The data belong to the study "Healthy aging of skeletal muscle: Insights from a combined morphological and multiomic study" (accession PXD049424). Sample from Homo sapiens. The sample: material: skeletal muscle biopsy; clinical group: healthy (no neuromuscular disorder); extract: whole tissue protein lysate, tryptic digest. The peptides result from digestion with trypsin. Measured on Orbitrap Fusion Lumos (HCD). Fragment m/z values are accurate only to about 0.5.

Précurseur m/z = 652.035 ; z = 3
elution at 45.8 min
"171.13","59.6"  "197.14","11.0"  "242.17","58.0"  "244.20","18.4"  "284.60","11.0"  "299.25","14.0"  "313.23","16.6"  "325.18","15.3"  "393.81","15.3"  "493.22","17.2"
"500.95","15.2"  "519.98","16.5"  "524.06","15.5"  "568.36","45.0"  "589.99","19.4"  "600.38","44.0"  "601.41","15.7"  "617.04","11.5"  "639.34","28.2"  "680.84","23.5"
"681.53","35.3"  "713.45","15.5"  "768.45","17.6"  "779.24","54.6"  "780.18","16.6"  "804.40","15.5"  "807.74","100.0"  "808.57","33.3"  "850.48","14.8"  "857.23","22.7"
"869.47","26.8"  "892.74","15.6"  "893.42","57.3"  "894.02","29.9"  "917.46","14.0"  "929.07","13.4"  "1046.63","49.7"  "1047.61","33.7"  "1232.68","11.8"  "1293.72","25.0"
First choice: VAAVGPVGAGEPVHLPQTVR [99%]
Modifications: none
Formula: C87H144N26O25
Calculated monoisotopic mass: 1953.0796 Da
Share of listed intensity explained: 54%
Protein's organism: Homo sapiens
Order taken from the database: V1-A2, P6-V7, G8-A9, G10-E11, P12-V13, P16-R20
Peak identities: 600.38 (y5) | 713.45 (y6) | 850.48 (y7) | 1046.63 (y9) | 524.06 (y9(2+)) | 1232.68 (y11) | 617.04 (y11(2+)) | 680.84 (y13(2+)) | 779.24 (y15(2+)) | 519.98 (y15(3+)) | 807.74 (y16(2+)) | 857.23 (y17(2+)) | 892.74 (y18(2+)) | 171.13 (b2) | 242.17 (b3) | 313.23 (a4) | 601.41 (y5 M+1) | 1047.61 (y9 M+1)